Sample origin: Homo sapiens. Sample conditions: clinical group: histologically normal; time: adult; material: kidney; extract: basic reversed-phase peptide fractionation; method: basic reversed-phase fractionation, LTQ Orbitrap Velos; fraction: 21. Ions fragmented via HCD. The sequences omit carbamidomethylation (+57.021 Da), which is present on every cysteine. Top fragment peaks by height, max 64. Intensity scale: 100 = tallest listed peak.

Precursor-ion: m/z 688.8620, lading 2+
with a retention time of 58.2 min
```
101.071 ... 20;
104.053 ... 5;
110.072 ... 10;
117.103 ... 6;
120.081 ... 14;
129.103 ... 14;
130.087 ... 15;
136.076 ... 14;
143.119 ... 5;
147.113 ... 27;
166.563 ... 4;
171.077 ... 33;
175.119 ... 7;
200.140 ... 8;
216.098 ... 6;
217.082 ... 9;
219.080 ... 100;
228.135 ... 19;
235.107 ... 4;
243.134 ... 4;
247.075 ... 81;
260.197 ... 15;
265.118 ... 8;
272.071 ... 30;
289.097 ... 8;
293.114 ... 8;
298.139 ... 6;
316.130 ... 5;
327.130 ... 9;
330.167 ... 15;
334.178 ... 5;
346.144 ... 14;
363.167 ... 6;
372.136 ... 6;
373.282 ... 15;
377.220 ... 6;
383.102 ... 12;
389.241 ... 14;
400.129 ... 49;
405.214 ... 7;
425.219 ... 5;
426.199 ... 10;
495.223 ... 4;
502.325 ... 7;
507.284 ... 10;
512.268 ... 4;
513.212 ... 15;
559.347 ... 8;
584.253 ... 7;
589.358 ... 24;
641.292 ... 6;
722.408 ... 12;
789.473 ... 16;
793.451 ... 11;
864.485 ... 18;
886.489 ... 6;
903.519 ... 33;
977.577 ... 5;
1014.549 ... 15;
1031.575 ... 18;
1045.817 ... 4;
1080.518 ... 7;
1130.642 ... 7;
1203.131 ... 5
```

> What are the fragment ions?
y1 at 147.113; y2 at 260.197; y3 at 373.282; y4 at 502.325; y5 at 589.358; y7 at 789.473; y8 at 903.519; y9 at 1031.575; y10 at 1130.642; b2 at 247.075; b3 at 346.144; y1-18 at 129.103; y1-17 at 130.087; y8-17 at 886.489; y9-17 at 1014.549; y9-18^2 at 507.284; a2 at 219.080; int. VQ-28 at 200.140; int. NT at 216.098; int. SE at 217.082; int. VQ at 228.135; int. EL at 243.134; int. SEL at 330.167; immonium Q at 101.071; immonium M at 104.053

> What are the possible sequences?
* DMVQNTVSELIK (firm)

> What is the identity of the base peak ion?
The peak at m/z 219.080 is the ion a2, which here means the first 2 residues (DM), charge 1+, minus CO.

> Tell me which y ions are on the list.
y1, y2, y3, y4, y5, y7, y8, y9 and y10.

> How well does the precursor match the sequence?
Theoretical m/z = 688.8581, thus error = +5.6 ppm.